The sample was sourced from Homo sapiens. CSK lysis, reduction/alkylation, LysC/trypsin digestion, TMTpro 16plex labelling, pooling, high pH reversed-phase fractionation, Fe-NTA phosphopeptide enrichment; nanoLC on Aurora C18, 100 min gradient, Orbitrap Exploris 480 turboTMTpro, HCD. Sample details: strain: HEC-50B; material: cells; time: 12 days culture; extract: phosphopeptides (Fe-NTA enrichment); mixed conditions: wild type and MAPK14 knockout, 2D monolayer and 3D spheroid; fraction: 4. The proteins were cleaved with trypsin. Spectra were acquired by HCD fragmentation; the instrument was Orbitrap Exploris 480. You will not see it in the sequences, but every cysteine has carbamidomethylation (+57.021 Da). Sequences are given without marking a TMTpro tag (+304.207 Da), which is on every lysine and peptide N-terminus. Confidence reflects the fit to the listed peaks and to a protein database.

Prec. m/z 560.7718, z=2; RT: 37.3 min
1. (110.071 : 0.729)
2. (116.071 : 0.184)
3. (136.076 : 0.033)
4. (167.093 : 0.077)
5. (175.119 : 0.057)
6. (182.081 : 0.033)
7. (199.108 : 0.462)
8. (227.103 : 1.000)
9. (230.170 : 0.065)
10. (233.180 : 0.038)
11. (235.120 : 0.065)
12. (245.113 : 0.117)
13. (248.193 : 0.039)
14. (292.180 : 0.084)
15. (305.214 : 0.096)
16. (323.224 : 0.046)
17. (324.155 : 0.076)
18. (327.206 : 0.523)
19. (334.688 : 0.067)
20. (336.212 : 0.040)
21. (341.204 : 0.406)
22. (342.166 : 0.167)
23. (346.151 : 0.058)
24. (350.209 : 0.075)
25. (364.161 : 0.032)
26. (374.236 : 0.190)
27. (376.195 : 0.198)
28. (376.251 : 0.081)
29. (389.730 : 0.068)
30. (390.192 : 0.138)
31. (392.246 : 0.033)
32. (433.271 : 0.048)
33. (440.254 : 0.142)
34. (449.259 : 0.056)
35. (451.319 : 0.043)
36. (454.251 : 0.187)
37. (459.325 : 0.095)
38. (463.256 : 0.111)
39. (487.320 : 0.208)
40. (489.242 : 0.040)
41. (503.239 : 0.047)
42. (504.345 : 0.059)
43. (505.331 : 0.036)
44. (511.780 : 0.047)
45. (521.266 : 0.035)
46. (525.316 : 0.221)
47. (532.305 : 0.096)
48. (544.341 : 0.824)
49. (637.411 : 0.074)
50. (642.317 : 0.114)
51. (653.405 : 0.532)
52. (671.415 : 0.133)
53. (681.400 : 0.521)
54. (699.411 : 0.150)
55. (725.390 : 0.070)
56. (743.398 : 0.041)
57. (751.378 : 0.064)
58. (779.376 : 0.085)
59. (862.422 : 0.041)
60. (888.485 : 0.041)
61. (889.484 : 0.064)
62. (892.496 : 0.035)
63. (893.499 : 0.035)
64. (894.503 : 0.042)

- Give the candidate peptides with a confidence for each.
  S(+79.97)LGHPEP
Probability correct: 0.99

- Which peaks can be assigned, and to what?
  y1+ 116.071; y2+ 245.113; y3+ 342.166; b3+ 642.317; b4+ 779.376; b4++ 390.192; b6++ 503.239; y2-H2O+ 227.103; y3-H2O+ 324.155; b2-H3PO4+ 487.320; b3-H3PO4+ 544.341; b4-H3PO4+ 681.400; b4-H3PO4++ 341.204; b5-H3PO4++ 389.730; b6-H3PO4++ 454.251; a4+ 751.378; precursor-H3PO4++ 511.780; int HP 235.120; int HPE-H2O 346.151; int HPE 364.161; imm H 110.071; tag ion 305.214